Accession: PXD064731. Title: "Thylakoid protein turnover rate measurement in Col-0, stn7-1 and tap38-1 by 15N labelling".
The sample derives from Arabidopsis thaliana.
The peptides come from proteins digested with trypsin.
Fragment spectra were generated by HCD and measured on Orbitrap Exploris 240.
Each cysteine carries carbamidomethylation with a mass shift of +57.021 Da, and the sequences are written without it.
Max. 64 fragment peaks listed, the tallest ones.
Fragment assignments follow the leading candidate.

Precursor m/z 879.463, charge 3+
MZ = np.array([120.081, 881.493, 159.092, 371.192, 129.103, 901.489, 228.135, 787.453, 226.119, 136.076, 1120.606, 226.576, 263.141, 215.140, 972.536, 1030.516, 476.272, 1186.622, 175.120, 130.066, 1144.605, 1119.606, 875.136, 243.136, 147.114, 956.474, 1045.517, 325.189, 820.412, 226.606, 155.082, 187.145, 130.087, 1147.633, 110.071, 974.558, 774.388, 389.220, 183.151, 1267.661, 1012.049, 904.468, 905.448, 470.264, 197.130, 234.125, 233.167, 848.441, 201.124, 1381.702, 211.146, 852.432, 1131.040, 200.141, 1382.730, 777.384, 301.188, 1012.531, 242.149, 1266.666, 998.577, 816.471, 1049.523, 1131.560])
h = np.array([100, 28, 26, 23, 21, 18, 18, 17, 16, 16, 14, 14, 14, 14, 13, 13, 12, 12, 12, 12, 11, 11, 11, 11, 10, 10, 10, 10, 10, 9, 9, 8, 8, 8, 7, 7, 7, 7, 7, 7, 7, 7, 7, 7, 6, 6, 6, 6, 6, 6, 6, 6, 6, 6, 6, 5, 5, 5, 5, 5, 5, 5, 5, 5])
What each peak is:
- y(1)+, 147.114
- y(4)+, 476.272
- y(7)+, 787.453
- y(8)+, 901.489
- y(9)+, 972.536
- y(10)+, 1119.606
- y(11)+, 1266.666
- b(2)+, 243.136
- b(3)+, 371.192
- b(4)+, 470.264
- y(1)-H2O+, 129.103
- y(1)-NH3+, 130.087
- y(2)-NH3++, 130.066
- a(2)+, 215.140
- internal PQV, 325.189
- immonium F, 120.081
- y(10)+ iso1, 1120.606
- y(11)+ iso1, 1267.661
What it could be:
1. LEQVFSDPQVLNFFANPTITVEK, probability 0.90
Molecular formula: C122H186N28O37
Calculated mass: 2635.3534 Da
Share of listed intensity explained: 43%
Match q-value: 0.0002
Protein's organism: Arabidopsis thaliana
Precursor neutral mass: 2635.367 Da
Order not shown by the fragments: L1-E2, F5-N12, P17-I19, T20-E22